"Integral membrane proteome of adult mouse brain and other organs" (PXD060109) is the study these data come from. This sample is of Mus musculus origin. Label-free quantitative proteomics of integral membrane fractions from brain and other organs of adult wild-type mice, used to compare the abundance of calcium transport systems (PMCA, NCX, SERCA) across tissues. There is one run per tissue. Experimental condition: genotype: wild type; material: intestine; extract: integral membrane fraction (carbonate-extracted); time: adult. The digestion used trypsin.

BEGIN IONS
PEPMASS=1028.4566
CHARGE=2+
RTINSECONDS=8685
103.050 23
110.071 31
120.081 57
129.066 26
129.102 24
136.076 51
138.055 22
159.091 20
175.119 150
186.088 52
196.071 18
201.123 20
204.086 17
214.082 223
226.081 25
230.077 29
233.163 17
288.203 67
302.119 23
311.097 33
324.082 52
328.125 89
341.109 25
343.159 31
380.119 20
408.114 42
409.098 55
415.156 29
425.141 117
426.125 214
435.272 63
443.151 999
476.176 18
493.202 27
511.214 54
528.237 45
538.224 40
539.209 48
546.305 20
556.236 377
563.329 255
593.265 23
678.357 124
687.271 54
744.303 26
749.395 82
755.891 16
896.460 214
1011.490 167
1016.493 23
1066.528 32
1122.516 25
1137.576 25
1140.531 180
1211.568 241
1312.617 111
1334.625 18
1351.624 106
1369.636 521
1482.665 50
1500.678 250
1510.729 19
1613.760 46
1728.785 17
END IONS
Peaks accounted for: y1 (175.119), y2 (288.203), y3 (435.272), y4 (563.329), y5 (678.357), y6 (749.395), y7 (896.460), y8 (1011.490), y9 (1140.531), y10 (1211.568), y11 (1312.617), y12 (1369.636), y13 (1500.678), y14 (1613.760), y15 (1728.785), b2 (214.082), b3 (328.125), b4 (443.151), b5 (556.236), b6 (687.271), b7 (744.303), y4-17 (546.305), y9-18 (1122.516), y12-18 (1351.624), y13-18 (1482.665), b2-18 (196.071), b3-17 (311.097), b4-18 (425.141), b4-17 (426.125), b5-18 (538.224), b5-17 (539.209), a2 (186.088), a4 (415.156), int ND (230.077), int NDL (343.159), F immonium (120.081)
Ranking:
#1 [Formyl]-GQNDLMGTAEDFADQFLR [75%]